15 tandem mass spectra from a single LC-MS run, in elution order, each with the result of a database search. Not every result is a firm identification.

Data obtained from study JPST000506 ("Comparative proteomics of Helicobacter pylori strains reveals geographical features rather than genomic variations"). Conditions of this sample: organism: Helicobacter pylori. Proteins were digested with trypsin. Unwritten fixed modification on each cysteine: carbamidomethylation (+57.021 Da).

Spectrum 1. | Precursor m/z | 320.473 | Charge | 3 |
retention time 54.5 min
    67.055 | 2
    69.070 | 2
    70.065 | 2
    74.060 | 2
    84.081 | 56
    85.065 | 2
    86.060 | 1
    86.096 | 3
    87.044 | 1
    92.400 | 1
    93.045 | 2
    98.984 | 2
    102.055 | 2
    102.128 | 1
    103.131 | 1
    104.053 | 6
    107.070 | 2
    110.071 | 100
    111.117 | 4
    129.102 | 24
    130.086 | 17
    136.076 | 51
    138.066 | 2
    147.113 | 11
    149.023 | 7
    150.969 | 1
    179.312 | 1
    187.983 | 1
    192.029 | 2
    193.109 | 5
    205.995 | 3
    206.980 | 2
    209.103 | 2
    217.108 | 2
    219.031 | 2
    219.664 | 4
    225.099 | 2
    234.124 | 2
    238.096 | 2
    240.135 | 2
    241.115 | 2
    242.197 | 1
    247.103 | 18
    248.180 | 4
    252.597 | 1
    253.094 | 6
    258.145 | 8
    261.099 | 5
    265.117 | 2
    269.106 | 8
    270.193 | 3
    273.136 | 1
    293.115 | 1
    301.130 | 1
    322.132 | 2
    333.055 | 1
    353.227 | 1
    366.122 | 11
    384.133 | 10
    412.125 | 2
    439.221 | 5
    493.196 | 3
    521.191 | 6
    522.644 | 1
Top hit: HMDHYEK - 0.70
Fragment assignments:
147.11: y1
74.06: y1++
439.22: y3
269.11: b2
384.13: b3
521.19: b4
261.10: b4++
129.10: y1-H2O
130.09: y1-NH3
258.15: y2-H2O
366.12: b3-H2O
493.20: a4
225.10: internal-DH-CO
253.09: internal-DH
265.12: internal-YE-CO
273.14: internal-HY-CO
293.12: internal-YE
301.13: internal-HY
84.08: Imm-K-NH3
102.06: Imm-E
104.05: Imm-M
110.07: Imm-H
136.08: Imm-Y

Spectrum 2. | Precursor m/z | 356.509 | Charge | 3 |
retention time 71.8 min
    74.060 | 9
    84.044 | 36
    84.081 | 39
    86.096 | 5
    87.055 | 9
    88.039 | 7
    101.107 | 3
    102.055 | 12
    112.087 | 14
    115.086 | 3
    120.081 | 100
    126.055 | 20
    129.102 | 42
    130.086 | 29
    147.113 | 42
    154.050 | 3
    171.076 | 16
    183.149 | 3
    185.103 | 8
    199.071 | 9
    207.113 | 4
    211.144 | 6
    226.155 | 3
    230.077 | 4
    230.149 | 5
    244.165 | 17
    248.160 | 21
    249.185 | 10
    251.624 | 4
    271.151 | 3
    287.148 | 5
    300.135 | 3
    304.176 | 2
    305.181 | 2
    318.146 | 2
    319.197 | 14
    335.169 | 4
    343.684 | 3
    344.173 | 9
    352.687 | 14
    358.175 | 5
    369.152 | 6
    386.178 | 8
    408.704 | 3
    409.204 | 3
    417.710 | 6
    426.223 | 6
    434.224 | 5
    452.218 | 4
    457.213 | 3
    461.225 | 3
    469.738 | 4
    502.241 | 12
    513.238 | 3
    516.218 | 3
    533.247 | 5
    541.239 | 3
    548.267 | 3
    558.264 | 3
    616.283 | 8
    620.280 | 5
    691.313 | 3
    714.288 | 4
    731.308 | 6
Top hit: ESFRNDATK - 0.99
Modifications: none | Share of listed intensity explained: 76%
Fragment assignments:
147.11: y1
74.06: y1++
248.16: y2
319.20: y3
434.22: y4
548.27: y5
352.69: y6++
426.22: y7++
469.74: y8++
129.10: y1-H2O
130.09: y1-NH3
230.15: y2-H2O
343.68: y6-H2O++
344.17: y6-NH3++
417.71: y7-NH3++
461.23: y8-NH3++
199.07: b2-H2O
502.24: b4-H2O
251.62: b4-H2O++
616.28: b5-H2O
731.31: b6-H2O
102.06: a1
230.08: internal-ND
271.15: internal-RN
304.18: internal-FR
386.18: internal-RND
457.21: internal-RNDA
533.25: internal-FRND
84.04: Imm-E-H2O
84.08: Imm-K-NH3
87.06: Imm-N
88.04: Imm-D
101.11: Imm-K
112.09: Imm-R-NH3
120.08: Imm-F

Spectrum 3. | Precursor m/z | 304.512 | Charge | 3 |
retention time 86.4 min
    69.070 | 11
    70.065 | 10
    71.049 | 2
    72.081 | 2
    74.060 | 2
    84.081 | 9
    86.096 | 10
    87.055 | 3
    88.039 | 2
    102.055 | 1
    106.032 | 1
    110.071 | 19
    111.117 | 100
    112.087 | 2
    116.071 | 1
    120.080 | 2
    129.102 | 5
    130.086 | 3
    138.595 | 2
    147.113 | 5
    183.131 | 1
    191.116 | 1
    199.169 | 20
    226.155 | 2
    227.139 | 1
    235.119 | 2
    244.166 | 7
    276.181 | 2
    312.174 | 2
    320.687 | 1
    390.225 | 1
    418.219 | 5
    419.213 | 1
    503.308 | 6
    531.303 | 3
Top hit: RFNLHPK - 0.95
Modifications: none | Share of listed intensity explained: 40%
Fragment assignments:
147.11: y1
74.06: y1++
244.17: y2
191.12: y3++
418.22: b3
531.30: b4
129.10: y1-H2O
130.09: y1-NH3
226.16: y2-H2O
227.14: y2-NH3
276.18: a2
390.23: a3
503.31: a4
70.07: Imm-P
84.08: Imm-K-NH3
86.10: Imm-L/I
87.06: Imm-N
110.07: Imm-H
112.09: Imm-R-NH3
120.08: Imm-F

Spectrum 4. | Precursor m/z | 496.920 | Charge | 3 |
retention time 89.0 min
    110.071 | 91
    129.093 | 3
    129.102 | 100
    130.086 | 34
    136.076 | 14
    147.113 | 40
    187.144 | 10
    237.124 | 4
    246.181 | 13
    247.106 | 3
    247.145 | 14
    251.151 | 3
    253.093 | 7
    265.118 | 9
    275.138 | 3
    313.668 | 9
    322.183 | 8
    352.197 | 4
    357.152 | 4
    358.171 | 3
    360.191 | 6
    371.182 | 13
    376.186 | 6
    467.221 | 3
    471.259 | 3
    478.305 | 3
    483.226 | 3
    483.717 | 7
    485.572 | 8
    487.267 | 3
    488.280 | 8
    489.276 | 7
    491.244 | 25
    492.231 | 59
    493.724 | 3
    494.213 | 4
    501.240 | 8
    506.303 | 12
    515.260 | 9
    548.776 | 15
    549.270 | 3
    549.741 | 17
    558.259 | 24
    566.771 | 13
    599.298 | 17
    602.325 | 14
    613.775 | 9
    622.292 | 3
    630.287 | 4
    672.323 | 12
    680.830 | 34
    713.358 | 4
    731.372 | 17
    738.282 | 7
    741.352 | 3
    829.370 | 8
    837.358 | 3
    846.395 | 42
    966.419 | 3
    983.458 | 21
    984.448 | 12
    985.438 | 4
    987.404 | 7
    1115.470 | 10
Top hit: KYTIHDENNQVK - 0.98
Modifications: none | Share of listed intensity explained: 87%
Fragment assignments:
147.11: y1
246.18: y2
488.28: y4
602.33: y5
731.37: y6
846.40: y7
983.46: y8
492.23: y8++
548.78: y9++
599.30: y10++
680.83: y11++
506.30: b4
322.18: b5++
501.24: b8++
558.26: b9++
622.29: b10++
129.10: y1-H2O
130.09: y1-NH3
471.26: y4-NH3
713.36: y6-H2O
829.37: y7-NH3
966.42: y8-NH3
483.23: y8-H2O++
483.72: y8-NH3++
672.32: y11-NH3++
275.14: b2-NH3
376.19: b3-NH3
489.28: b4-NH3
313.67: b5-NH3++
741.35: b6-NH3
371.18: b6-NH3++
984.45: b8-NH3
549.74: b9-NH3++
613.78: b10-NH3++
478.31: a4
491.24: precursor-NH3+++
237.12: internal-YT-CO
247.11: internal-YT-H2O
251.15: internal-IH
253.09: internal-HD
265.12: internal-YT
352.20: internal-TIH
357.15: internal-NNQ
515.26: internal-YTIH
110.07: Imm-H
136.08: Imm-Y

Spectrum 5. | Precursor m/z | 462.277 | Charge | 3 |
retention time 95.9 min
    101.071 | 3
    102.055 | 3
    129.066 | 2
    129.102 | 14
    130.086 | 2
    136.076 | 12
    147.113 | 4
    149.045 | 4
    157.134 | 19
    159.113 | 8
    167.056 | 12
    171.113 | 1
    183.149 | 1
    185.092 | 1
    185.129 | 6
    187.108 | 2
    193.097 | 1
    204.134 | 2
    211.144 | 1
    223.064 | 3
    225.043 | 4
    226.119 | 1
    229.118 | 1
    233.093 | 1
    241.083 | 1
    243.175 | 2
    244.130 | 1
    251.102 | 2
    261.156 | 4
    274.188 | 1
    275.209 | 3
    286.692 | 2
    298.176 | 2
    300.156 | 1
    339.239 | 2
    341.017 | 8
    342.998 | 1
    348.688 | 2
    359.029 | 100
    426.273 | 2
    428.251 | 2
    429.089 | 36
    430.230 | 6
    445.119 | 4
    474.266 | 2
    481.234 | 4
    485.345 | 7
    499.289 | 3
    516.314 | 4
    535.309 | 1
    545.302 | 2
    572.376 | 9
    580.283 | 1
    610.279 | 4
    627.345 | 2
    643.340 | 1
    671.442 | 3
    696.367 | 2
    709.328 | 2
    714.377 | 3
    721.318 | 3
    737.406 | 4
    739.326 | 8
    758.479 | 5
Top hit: KAVEAQSVSPLKK - 0.90
Modifications: none | Share of listed intensity explained: 20%
Fragment assignments:
147.11: y1
275.21: y2
485.35: y4
243.18: y4++
572.38: y5
286.69: y5++
671.44: y6
758.48: y7
428.25: b4
499.29: b5
627.35: b6
714.38: b7
129.10: y1-H2O
130.09: y1-NH3
696.37: b7-H2O
348.69: b7-H2O++
101.07: Imm-Q
102.06: Imm-E

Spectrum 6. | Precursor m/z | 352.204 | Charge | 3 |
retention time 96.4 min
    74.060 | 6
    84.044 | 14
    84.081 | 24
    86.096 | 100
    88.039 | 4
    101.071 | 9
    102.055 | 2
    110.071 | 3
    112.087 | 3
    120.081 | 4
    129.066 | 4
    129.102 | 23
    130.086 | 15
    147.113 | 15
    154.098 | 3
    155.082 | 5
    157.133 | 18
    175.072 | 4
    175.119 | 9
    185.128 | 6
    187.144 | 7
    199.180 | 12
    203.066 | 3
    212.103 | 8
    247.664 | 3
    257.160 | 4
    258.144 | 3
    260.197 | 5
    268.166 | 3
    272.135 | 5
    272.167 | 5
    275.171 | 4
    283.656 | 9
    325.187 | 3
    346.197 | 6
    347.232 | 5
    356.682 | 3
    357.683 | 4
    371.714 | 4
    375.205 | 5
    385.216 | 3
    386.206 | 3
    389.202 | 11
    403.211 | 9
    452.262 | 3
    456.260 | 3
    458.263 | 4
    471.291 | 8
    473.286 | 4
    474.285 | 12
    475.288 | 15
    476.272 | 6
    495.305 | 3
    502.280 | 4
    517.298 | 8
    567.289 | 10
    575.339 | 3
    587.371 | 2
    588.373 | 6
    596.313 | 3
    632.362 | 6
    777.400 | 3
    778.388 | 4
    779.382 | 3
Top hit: QAIRDPNIK - 0.98
Modifications: none | Share of listed intensity explained: 62%
Fragment assignments:
147.11: y1
74.06: y1++
260.20: y2
471.29: y4
371.71: y6++
129.10: y1-H2O
130.09: y1-NH3
452.26: b4-NH3
567.29: b5-NH3
283.66: b5-H2O++
777.40: b7-H2O
778.39: b7-NH3
389.20: b7-H2O++
101.07: a1
157.13: internal-AI-CO
185.13: internal-AI
212.10: internal-PN
272.14: internal-RD
325.19: internal-PNI
385.22: internal-IRD
84.04: Imm-Q-NH3
84.08: Imm-K-NH3
86.10: Imm-L/I
88.04: Imm-D
112.09: Imm-R-NH3

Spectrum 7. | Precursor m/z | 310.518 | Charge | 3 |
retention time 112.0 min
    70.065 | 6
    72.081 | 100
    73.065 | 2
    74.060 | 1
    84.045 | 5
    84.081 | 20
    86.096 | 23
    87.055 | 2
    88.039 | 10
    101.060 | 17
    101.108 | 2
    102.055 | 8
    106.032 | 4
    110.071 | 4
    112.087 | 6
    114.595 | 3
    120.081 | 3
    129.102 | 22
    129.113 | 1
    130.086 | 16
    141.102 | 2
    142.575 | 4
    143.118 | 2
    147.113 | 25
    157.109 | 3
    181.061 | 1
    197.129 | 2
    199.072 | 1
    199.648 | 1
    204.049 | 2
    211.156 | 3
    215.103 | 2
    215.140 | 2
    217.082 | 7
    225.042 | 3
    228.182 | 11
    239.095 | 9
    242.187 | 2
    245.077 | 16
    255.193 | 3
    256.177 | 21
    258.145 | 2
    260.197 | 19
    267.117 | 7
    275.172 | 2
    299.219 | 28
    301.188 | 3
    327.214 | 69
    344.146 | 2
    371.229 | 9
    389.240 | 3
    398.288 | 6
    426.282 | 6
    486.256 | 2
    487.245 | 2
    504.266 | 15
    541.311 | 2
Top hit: RVAVDELK - 0.99
Modifications: none | Share of listed intensity explained: 84%
Fragment assignments:
147.11: y1
74.06: y1++
260.20: y2
389.24: y3
504.27: y4
256.18: b2
327.21: b3
426.28: b4
541.31: b5
129.10: y1-H2O
130.09: y1-NH3
242.19: y2-H2O
371.23: y3-H2O
486.26: y4-H2O
120.08: b2-NH3++
129.11: a1
228.18: a2
299.22: a3
398.29: a4
215.10: internal-VD
217.08: internal-DE-CO
245.08: internal-DE
344.15: internal-VDE
72.08: Imm-V
84.05: Imm-E-H2O
84.08: Imm-K-NH3
86.10: Imm-L/I
88.04: Imm-D
101.11: Imm-K
102.06: Imm-E
112.09: Imm-R-NH3

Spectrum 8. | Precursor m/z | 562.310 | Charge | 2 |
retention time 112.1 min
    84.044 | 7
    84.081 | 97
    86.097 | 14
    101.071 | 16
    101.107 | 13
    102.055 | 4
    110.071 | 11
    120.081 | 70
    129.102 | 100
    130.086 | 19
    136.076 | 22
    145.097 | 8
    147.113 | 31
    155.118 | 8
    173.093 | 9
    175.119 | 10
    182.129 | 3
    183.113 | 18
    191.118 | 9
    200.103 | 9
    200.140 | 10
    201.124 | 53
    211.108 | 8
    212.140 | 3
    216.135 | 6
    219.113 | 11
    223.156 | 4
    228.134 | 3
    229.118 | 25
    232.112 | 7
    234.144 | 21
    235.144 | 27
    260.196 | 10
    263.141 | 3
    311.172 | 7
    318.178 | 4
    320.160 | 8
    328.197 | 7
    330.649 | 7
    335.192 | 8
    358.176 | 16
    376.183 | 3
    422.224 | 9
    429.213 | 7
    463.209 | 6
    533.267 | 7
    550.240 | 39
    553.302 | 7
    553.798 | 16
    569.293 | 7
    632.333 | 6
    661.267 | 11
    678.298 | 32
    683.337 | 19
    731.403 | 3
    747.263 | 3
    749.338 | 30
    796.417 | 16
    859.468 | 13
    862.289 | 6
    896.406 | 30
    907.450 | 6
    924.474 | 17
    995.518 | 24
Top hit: KAQINFSTSK - 0.99
Modifications: none | Share of listed intensity explained: 54%
Fragment assignments:
147.11: y1
234.14: y2
335.19: y3
422.22: y4
569.29: y5
683.34: y6
796.42: y7
924.47: y8
995.52: y9
200.14: b2
328.20: b3
129.10: y1-H2O
130.09: y1-NH3
216.14: y2-H2O
907.45: y8-NH3
182.13: b2-H2O
183.11: b2-NH3
311.17: b3-NH3
101.11: a1
553.30: precursor-H2O++
553.80: precursor-NH3++
84.04: Imm-Q-NH3
84.08: Imm-K-NH3
86.10: Imm-L/I
101.07: Imm-Q
120.08: Imm-F

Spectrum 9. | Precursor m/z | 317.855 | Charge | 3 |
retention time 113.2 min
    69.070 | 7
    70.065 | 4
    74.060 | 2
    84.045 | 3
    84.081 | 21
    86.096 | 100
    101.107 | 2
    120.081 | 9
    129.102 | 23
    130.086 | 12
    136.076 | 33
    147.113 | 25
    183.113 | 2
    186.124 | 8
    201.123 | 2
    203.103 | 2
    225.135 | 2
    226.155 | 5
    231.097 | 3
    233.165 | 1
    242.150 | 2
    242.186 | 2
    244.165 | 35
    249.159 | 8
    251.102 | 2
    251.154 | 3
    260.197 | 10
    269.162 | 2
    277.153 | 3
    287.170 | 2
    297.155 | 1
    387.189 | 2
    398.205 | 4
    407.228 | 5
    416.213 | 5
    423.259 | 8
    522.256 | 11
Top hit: GKTEIYLK - 0.99
Modifications: none | Share of listed intensity explained: 75%
Fragment assignments:
147.11: y1
74.06: y1++
260.20: y2
423.26: y3
186.12: b2
287.17: b3
416.21: b4
129.10: y1-H2O
130.09: y1-NH3
242.19: y2-H2O
269.16: b3-H2O
398.21: b4-H2O
203.10: internal-TE-CO
231.10: internal-TE
249.16: internal-IY-CO
277.15: internal-IY
84.05: Imm-E-H2O
84.08: Imm-K-NH3
86.10: Imm-L/I
101.11: Imm-K
136.08: Imm-Y

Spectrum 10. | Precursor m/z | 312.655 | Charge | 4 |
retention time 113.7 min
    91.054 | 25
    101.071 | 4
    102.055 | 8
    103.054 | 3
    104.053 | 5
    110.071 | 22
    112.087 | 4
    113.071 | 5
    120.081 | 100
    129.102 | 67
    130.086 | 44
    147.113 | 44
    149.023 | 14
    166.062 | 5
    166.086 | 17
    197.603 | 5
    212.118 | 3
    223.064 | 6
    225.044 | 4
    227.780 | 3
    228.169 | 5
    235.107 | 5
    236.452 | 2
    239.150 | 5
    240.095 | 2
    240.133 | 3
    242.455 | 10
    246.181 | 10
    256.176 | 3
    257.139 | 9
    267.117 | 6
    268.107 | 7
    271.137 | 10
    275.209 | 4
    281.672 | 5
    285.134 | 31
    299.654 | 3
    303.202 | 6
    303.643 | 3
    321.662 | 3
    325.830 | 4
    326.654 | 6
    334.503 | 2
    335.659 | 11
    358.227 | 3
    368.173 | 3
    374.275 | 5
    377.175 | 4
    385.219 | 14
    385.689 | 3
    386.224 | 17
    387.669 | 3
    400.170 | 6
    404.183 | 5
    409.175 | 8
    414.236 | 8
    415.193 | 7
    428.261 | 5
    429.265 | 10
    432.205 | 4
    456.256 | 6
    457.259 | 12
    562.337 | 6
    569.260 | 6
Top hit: FHFHTM[Oxidation]QGVK - 0.99
Modifications: oxidation on M6 | Share of listed intensity explained: 58%
Fragment assignments:
147.11: y1
246.18: y2
303.20: y3
285.13: b2
432.21: b3
569.26: b4
335.66: b5++
409.18: b6++
129.10: y1-H2O
130.09: y1-NH3
228.17: y2-H2O
414.24: y4-NH3
326.65: b5-H2O++
400.17: b6-H2O++
257.14: a2
101.07: Imm-Q
104.05: Imm-M
110.07: Imm-H
120.08: Imm-F

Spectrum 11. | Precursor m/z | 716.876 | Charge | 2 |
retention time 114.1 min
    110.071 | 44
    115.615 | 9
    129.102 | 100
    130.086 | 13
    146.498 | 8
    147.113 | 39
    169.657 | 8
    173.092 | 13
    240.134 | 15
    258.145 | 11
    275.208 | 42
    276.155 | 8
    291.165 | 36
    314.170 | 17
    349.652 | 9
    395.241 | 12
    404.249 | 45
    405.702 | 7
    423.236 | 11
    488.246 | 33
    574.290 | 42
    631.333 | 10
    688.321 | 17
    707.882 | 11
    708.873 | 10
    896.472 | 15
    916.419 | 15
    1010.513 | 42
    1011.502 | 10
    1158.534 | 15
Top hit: ATLHNYSEIEKK - 0.99
Modifications: none | Share of listed intensity explained: 71%
Fragment assignments:
147.11: y1
275.21: y2
404.25: y3
896.47: y7
1010.51: y8
574.29: y9++
173.09: b2
423.24: b4
916.42: b8
1158.53: b10
129.10: y1-H2O
130.09: y1-NH3
395.24: a4
240.13: internal-EK-H2O
258.15: internal-EK
110.07: Imm-H

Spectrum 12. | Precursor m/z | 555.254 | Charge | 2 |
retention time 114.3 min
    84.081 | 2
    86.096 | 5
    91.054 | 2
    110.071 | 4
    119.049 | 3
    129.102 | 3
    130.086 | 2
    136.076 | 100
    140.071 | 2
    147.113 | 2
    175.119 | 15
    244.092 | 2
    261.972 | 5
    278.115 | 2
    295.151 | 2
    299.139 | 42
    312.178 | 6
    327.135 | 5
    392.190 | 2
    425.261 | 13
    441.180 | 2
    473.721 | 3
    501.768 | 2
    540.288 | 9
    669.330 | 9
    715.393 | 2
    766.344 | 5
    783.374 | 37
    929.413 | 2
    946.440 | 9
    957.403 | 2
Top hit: YYNEDIHR - 0.99
Modifications: none | Share of listed intensity explained: 91%
Fragment assignments:
175.12: y1
312.18: y2
425.26: y3
540.29: y4
669.33: y5
783.37: y6
392.19: y6++
946.44: y7
473.72: y7++
327.14: b2
441.18: b3
295.15: y2-NH3
766.34: y6-NH3
929.41: y7-NH3
299.14: a2
244.09: internal-NE
278.12: internal-YN
86.10: Imm-L/I
110.07: Imm-H
136.08: Imm-Y

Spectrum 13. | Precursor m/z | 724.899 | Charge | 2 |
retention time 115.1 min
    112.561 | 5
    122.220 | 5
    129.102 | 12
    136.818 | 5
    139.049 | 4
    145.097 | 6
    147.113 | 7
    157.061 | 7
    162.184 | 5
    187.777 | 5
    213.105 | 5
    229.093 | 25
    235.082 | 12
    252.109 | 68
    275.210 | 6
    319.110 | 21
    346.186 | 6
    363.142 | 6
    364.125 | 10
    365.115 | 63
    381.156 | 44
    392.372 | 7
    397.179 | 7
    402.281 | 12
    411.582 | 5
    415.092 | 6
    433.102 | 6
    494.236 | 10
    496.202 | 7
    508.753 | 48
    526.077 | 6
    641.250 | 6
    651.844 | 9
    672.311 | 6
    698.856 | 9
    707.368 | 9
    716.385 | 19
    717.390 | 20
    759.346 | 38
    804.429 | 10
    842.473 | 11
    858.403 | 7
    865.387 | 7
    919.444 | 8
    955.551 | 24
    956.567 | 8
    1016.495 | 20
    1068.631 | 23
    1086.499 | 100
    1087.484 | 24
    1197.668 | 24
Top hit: NHEILSLETHKK - 0.99
Modifications: none | Share of listed intensity explained: 36%
Fragment assignments:
147.11: y1
275.21: y2
842.47: y7
955.55: y8
1068.63: y9
1197.67: y10
252.11: b2
381.16: b3
494.24: b4
651.84: b11++
129.10: y1-H2O
235.08: b2-NH3
363.14: b3-H2O
364.13: b3-NH3
919.44: b8-NH3
716.39: precursor-NH3++

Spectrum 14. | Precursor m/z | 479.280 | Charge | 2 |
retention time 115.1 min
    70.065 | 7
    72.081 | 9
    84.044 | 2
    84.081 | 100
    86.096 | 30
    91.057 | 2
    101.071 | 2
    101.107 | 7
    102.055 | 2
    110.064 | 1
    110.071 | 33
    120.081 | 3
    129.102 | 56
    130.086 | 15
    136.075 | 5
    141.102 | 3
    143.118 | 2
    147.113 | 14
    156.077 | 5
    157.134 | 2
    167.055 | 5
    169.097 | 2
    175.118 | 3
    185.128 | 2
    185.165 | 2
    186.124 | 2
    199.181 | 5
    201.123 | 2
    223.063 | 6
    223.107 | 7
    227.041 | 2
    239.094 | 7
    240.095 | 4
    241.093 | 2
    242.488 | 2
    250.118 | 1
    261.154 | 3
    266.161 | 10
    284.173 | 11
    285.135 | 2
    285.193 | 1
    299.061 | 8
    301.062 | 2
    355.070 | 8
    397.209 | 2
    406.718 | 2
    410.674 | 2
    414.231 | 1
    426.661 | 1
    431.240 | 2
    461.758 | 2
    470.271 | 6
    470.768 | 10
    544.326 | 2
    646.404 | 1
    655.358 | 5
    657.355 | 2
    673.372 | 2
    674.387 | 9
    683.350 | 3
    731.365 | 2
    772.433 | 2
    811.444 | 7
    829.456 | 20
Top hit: KGVELFHK - 0.99
Modifications: none | Share of listed intensity explained: 77%
Fragment assignments:
147.11: y1
284.17: y2
431.24: y3
544.33: y4
673.37: y5
772.43: y6
829.46: y7
186.12: b2
285.19: b3
414.23: b4
674.39: b6
811.44: b7
129.10: y1-H2O
130.09: y1-NH3
266.16: y2-H2O
655.36: y5-H2O
406.72: y7-NH3++
169.10: b2-NH3
397.21: b4-NH3
657.36: b6-NH3
101.11: a1
470.27: precursor-H2O++
470.77: precursor-NH3++
285.14: internal-FH
72.08: Imm-V
84.04: Imm-E-H2O
84.08: Imm-K-NH3
86.10: Imm-L/I
102.06: Imm-E
110.07: Imm-H
120.08: Imm-F

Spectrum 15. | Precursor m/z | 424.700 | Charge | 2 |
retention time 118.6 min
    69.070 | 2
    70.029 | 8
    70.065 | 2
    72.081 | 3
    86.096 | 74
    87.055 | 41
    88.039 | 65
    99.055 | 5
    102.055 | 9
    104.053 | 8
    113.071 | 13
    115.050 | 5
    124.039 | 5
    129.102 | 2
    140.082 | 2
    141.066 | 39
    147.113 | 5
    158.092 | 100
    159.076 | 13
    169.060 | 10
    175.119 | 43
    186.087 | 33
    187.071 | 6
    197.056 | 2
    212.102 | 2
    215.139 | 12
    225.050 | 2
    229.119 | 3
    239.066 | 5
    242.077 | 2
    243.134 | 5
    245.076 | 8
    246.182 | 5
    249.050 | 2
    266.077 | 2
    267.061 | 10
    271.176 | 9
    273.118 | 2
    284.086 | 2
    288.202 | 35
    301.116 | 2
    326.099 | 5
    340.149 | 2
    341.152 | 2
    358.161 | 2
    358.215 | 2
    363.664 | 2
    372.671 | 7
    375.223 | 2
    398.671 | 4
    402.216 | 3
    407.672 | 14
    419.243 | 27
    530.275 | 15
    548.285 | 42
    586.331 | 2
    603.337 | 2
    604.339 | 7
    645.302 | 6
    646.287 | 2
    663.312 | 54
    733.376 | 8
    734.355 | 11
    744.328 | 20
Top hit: NADEMLR - 0.99
Modifications: none | Share of listed intensity explained: 73%
Fragment assignments:
175.12: y1
288.20: y2
419.24: y3
548.29: y4
663.31: y5
734.36: y6
186.09: b2
301.12: b3
271.18: y2-NH3
402.22: y3-NH3
530.28: y4-H2O
645.30: y5-H2O
646.29: y5-NH3
169.06: b2-NH3
284.09: b3-NH3
87.06: a1
158.09: a2
273.12: a3
159.08: internal-AD-CO
187.07: internal-AD
245.08: internal-DE
86.10: Imm-L/I
88.04: Imm-D
102.06: Imm-E
104.05: Imm-M